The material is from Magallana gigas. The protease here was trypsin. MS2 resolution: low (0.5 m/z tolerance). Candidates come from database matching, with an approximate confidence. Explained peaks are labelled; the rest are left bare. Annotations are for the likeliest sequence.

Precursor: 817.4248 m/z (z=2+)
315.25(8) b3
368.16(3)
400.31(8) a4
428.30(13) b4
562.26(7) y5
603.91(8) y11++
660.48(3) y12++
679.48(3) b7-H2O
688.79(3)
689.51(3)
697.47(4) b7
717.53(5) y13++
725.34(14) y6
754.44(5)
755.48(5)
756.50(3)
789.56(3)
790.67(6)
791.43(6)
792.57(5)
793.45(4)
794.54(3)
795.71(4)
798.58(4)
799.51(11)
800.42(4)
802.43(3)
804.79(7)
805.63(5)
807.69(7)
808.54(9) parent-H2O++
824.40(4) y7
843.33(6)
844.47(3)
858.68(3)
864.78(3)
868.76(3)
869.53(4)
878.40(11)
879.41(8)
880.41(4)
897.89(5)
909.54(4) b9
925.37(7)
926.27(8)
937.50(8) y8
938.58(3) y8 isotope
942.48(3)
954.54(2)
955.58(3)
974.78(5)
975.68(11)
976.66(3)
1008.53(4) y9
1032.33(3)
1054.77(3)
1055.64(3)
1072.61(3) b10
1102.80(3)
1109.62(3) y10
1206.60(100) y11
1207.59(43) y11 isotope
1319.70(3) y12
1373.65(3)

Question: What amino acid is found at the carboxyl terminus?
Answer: Lysine [K].

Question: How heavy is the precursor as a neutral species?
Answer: 1632.835 Da, which is the difference m/z − 1.00728 multiplied by 2.

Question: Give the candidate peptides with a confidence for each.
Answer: SLNIPTAIVYGENDK, 0.99

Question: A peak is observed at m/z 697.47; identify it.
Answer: That peak, m/z 697.47, is b7: the first 7 residues (SLNIPTA), charge 1+.